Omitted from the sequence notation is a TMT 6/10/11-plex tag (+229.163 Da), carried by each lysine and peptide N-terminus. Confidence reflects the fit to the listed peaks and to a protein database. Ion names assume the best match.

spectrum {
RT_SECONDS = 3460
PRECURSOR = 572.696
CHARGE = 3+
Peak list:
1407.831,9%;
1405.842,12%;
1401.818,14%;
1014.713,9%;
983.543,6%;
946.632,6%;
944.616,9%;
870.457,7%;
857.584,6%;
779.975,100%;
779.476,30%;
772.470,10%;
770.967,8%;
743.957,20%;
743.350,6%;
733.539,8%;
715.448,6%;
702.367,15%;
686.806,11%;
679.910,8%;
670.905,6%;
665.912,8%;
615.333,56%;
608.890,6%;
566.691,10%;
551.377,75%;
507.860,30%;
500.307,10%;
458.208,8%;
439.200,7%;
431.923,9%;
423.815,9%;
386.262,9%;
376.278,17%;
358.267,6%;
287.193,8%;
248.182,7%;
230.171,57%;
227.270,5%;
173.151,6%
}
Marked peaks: 376.278 is y1+ +K | 733.539 is y2+ +K | 423.815 is y3++ +L | 1014.713 is y5+ +PA | 507.860 is y5++ | 551.377 is y6++ +S | 608.890 is y7++ +D | 665.912 is y8++ +N | 715.448 is y9++ +V | 287.193 is b1+ +G | 386.262 is b2+ +V | 500.307 is b3+ +N | 615.333 is b4+ +D | 702.367 is b5+ +S | 870.457 is b7+ +PA | 983.543 is b8+ +L | 670.905 is b9++ +K | 358.267 is a2+ | 566.691 is precursor-H2O+++ | 230.171 is cleaved tag
Candidates, best first:
1. GVNDSPALKK, probability 99%
Calculated mass: 1715.0550 Da
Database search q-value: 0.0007
Order not fixed by the main ion series: P6-A7

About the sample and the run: The sample originates from Homo sapiens. Experimental condition: strain: SK-MEL-28; material: melanoma cells. Proteolysis was carried out with trypsin. MS instrument: Orbitrap Exploris 480 | fragmentation: HCD.